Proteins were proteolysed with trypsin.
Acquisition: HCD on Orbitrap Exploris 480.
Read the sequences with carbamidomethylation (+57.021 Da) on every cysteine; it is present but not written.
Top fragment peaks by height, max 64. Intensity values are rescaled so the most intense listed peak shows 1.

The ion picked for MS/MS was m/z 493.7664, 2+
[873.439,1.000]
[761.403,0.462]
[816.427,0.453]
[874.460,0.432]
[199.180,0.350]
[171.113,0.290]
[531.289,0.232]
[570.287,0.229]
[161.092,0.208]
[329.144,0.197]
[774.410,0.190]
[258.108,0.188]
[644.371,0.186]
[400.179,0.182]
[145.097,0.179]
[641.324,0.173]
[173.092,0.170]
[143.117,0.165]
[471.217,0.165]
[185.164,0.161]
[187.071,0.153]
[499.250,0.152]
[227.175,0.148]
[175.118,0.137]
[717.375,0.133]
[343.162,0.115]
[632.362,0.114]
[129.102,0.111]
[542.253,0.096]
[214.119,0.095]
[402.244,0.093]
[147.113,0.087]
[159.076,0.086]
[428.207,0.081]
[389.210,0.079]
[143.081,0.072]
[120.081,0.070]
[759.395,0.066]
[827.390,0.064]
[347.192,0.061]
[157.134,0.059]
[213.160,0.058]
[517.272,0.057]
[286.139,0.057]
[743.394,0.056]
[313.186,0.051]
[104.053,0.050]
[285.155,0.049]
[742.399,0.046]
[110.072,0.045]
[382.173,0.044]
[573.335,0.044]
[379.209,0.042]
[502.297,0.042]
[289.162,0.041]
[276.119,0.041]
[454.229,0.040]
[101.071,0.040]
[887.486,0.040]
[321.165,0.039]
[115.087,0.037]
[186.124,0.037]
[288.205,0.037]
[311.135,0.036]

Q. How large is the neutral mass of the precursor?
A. The expression (m/z − 1.00728) × 2 evaluates to 985.518 Da.

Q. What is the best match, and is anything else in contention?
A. {"IGGDIEINR": "99%"}

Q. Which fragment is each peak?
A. 143.117 -> a(2), 171.113 -> b(2), 175.118 -> y(1), 286.139 -> internal-GDI, 289.162 -> y(2), 343.162 -> b(4), 402.244 -> y(3), 531.289 -> y(4), 644.371 -> y(5), 759.395 -> y(6), 816.427 -> y(7), 873.439 -> y(8)

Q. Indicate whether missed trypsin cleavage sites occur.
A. No missed sites.

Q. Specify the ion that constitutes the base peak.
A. You are looking at y(8) at m/z 873.439, which corresponds to the last 8 residues (GGDIEINR), charge 1+.

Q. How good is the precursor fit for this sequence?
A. That is an error of -1.0 ppm, since the calculated m/z is 493.7669.